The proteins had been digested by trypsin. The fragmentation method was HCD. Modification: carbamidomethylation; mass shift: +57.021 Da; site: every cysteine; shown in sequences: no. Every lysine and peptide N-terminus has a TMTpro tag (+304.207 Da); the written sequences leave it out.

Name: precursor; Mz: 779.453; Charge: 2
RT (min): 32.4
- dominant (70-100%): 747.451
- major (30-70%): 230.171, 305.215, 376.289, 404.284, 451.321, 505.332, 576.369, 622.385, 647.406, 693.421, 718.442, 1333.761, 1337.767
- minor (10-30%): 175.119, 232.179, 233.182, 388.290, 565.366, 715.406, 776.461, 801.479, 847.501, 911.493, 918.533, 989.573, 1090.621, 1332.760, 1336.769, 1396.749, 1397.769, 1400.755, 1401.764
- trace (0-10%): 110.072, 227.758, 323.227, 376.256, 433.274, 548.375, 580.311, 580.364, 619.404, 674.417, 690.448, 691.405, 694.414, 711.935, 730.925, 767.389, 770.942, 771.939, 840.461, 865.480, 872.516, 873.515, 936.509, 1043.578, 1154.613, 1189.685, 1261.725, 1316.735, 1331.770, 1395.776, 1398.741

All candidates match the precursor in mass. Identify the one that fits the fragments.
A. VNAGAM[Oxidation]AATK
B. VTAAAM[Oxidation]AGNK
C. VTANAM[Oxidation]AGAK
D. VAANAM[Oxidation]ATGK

B; VTAAAM[Oxidation]AGNK.

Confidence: firm
Assignments: {"747.45": "precursor-CH4SO 2+", "404.28": "b1", "647.41": "b4", "305.22": "whole tag", "451.32": "y1", "376.29": "a1", "718.44": "b5", "622.39": "y3", "576.37": "b3", "505.33": "b2", "693.42": "y4", "776.46": "y5-CH4SO", "1090.62": "y9-CH4SO", "801.48": "b6-CH4SO", "847.50": "y6-CH4SO", "565.37": "y2", "918.53": "y7-CH4SO", "989.57": "y8-CH4SO", "911.49": "y6", "548.38": "a3", "1043.58": "b9-CH4SO", "865.48": "b6", "1154.61": "y9", "936.51": "b7", "872.52": "b7-CH4SO", "840.46": "y5", "770.94": "precursor-NH3 2+", "690.45": "a5"}